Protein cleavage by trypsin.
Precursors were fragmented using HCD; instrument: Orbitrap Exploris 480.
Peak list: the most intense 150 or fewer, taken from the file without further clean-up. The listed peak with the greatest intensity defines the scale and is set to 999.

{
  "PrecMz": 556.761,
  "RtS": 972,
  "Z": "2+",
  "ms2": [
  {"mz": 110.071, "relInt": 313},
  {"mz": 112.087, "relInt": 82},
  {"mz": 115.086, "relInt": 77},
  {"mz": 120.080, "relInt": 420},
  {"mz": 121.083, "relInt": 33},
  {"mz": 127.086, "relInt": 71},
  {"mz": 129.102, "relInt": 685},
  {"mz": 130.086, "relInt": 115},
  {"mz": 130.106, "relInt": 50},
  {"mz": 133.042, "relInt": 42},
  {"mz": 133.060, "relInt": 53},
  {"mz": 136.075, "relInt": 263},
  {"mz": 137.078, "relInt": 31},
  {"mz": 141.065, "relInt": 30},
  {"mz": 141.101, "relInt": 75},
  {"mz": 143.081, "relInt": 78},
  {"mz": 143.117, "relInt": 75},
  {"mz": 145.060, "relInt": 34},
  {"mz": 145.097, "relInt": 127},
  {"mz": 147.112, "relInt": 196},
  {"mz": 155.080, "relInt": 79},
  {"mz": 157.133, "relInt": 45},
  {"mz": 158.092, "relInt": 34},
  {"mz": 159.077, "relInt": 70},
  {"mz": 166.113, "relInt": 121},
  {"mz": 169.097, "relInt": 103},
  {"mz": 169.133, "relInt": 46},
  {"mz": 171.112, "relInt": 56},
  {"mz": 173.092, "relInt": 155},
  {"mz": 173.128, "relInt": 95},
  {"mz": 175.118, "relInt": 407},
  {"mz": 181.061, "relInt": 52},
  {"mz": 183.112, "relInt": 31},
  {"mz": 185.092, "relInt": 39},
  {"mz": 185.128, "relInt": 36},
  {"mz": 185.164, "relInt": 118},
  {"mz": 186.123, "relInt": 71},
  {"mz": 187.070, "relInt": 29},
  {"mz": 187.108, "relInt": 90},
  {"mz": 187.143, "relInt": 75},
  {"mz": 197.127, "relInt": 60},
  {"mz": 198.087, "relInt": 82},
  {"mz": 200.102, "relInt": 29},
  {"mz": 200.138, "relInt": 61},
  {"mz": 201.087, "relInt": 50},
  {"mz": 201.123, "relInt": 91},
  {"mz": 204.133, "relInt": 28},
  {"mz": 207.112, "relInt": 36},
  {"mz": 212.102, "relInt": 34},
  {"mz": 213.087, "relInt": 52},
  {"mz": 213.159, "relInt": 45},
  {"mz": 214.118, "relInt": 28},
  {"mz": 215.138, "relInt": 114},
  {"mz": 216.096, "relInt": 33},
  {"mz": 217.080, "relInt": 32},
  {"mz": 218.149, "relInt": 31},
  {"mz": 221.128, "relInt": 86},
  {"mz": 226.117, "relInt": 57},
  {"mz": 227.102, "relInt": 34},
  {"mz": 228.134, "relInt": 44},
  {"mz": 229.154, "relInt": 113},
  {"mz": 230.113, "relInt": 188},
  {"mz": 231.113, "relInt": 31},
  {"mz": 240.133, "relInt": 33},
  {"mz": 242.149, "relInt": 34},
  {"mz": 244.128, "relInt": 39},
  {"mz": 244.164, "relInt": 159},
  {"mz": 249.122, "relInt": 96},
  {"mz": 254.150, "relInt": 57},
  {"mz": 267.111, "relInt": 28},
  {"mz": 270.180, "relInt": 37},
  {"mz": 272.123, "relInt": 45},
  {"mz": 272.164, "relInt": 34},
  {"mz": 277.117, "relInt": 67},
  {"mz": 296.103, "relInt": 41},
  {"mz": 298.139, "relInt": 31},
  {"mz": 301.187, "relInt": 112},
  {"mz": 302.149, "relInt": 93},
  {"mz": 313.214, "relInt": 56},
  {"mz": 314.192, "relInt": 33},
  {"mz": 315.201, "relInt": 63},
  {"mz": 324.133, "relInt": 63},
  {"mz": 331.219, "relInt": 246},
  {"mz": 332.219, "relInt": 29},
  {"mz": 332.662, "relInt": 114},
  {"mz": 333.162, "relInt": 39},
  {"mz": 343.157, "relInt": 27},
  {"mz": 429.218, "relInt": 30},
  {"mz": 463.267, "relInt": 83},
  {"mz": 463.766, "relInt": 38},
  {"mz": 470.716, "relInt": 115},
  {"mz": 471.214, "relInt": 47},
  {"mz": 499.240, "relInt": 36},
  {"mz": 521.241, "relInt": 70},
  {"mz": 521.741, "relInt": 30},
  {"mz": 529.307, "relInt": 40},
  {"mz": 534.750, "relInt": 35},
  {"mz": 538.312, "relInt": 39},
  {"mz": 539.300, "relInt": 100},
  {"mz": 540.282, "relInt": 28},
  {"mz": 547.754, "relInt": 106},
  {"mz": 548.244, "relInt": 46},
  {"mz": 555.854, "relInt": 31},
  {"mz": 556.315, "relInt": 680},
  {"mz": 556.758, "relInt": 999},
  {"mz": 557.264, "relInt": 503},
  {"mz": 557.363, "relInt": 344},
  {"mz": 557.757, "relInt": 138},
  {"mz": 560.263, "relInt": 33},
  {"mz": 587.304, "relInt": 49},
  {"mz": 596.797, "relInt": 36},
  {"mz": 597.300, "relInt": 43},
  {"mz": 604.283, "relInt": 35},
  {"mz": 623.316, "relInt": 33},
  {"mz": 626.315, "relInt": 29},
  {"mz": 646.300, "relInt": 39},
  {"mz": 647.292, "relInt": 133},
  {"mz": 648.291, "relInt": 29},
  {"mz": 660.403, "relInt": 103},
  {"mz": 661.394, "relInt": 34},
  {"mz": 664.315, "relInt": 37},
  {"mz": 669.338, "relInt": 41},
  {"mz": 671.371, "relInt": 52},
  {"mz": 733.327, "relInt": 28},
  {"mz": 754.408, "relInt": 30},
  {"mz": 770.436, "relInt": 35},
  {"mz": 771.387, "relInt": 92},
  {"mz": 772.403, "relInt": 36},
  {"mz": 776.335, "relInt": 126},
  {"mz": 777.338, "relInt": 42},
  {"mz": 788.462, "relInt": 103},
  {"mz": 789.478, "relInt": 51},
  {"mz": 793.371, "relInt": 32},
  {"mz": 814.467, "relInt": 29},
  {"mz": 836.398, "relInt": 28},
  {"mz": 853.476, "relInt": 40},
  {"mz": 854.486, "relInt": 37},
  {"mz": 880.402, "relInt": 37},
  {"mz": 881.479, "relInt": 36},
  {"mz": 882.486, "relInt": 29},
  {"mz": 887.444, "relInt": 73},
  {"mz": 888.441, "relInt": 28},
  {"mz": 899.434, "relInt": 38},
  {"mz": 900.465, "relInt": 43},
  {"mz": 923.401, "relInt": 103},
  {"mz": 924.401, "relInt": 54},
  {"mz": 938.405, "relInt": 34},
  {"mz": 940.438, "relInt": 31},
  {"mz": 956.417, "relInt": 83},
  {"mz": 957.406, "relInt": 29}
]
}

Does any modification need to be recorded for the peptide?
Modifications to report: none.

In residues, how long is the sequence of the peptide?
It has 9 residues.

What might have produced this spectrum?
ATFESMDRR (confidence 0.95)

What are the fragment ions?
556.758 precursor^2, 557.264 precursor^2+i, 120.080 imm. F, 175.118 y1, 331.219 y2, 173.092 b2, 647.292 y5-NH3, 145.097 a2, 776.335 y6-NH3, 470.716 y7^2, 332.662 y5^2, 547.754 precursor-H2O^2, 923.401 y7-NH3, 302.149 b3-H2O, 112.087 imm. R-NH3, 155.080 b2-H2O, 521.241 y8^2, 924.401 y7-NH3+i, 471.214 y7^2+i, 548.244 precursor-NH3^2, 777.338 y6-NH3+i, 333.162 y5^2+i, 664.315 y5, 938.405 b8, 158.092 y1-NH3, 560.263 y4-NH3, 314.192 y2-NH3, 121.083 imm. F+i, 429.218 y3-NH3, 521.741 y8^2+i, 332.219 y2+i, 648.291 y5-NH3+i

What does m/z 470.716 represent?
The annotation at m/z 470.716 is y7^2, which stands for the last 7 residues (FESMDRR), charge 2+.